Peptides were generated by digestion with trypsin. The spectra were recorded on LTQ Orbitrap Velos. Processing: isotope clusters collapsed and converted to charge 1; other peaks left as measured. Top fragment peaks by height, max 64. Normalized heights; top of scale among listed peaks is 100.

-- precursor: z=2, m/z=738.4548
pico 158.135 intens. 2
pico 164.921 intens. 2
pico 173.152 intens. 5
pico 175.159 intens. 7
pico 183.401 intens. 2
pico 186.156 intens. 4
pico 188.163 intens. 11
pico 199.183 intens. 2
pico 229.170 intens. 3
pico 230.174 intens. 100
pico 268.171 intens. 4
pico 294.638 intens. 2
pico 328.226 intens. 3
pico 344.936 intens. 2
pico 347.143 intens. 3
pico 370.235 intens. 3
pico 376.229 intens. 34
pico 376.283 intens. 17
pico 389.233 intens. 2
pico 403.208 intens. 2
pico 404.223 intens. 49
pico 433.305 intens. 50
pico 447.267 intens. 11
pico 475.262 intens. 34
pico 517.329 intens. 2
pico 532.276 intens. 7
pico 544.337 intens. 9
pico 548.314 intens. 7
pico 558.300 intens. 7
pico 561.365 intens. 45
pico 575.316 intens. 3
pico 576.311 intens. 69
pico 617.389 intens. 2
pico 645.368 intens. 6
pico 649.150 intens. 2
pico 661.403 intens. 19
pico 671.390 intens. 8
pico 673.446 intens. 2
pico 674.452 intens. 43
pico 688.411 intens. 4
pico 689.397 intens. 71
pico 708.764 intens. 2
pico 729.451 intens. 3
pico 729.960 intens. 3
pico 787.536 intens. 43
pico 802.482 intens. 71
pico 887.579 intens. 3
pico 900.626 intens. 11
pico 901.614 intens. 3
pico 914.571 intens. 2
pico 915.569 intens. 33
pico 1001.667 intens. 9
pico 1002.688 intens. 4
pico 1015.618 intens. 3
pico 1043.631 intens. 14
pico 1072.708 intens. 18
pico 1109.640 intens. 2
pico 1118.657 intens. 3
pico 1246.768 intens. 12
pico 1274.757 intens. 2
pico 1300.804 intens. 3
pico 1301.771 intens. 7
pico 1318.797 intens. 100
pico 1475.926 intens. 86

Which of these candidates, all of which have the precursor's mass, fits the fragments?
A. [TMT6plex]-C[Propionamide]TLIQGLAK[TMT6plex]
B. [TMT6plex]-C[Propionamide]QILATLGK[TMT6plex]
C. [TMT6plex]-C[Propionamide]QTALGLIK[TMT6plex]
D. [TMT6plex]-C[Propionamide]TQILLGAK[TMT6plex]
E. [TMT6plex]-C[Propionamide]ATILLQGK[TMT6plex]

Choice E ([TMT6plex]-C[Propionamide]ATILLQGK[TMT6plex]). Per candidate, the matched b and y ions number 3 for A, 7 for B, 4 for C, 3 for D and 14 for E.

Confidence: 0.99
Assignments: tag ion at 230.174, TIL internal at 328.226, a(1) at 376.229, y(1) at 376.283, b(1) at 404.223, y(2) at 433.305, a(2) at 447.267, b(2) at 475.262, y(3)-17 at 544.337, a(3) at 548.314, b(3)-18 at 558.300, y(3) at 561.365, b(3) at 576.311, a(4) at 661.403, b(4)-18 at 671.390, y(4) at 674.452, b(4) at 689.397, p-17(2+) at 729.960, y(5) at 787.536, b(5) at 802.482, a(6) at 887.579, y(6) at 900.626, b(6) at 915.569, y(7) at 1001.667, b(7) at 1043.631, y(8) at 1072.708, p at 1475.926